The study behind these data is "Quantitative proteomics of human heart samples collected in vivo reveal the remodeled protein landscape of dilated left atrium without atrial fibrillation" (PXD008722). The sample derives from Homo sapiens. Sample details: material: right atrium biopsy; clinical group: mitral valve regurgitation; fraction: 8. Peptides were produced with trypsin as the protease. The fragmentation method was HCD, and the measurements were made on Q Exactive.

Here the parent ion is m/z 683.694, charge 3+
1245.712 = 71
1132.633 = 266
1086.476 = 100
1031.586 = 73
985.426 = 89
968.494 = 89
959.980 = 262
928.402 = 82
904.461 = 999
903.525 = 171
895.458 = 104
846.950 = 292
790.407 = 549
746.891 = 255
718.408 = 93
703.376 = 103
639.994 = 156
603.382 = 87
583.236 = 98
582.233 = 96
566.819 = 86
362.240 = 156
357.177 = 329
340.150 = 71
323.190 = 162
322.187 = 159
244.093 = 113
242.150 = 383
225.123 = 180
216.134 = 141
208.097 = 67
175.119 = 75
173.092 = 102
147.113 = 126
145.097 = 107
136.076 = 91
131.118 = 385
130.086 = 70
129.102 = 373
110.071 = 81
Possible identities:
1. LQDLSSC[+57.0215]ITQGKDAAVSKK, 99%
Calculated mass: 2048.0572 Da
Bond coverage: 14 of 18
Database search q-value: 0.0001
Protein: Protein PML (PML, P29590)
Location: 383-401
Neutral mass: 2048.060 Da
Peak labels:
1245.712 = 71 "y12"
1132.633 = 266 "y11"
1086.476 = 100 "?"
1031.586 = 73 "y10"
985.426 = 89 "?"
968.494 = 89 "y18²⁺"
959.980 = 262 "y18-NH3²⁺"
928.402 = 82 "?"
904.461 = 999 "y17²⁺"
903.525 = 171 "y9"
895.458 = 104 "y17-H2O²⁺"
846.950 = 292 "y16²⁺"
790.407 = 549 "y15²⁺"
746.891 = 255 "y14²⁺"
718.408 = 93 "y7"
703.376 = 103 "y13²⁺"
639.994 = 156 "?"
603.382 = 87 "y6"
583.236 = 98 "?"
582.233 = 96 "?"
566.819 = 86 "y11²⁺"
362.240 = 156 "y3"
357.177 = 329 "b3"
340.150 = 71 "b3-NH3"
323.190 = 162 "?"
322.187 = 159 "?"
244.093 = 113 "QD internal"
242.150 = 383 "b2"
225.123 = 180 "b2-NH3"
216.134 = 141 "SK internal"
208.097 = 67 "?"
175.119 = 75 "?"
173.092 = 102 "?"
147.113 = 126 "y1"
145.097 = 107 "?"
136.076 = 91 "?"
131.118 = 385 "?"
130.086 = 70 "y1-NH3"
129.102 = 373 "y1-H2O"
110.071 = 81 "?"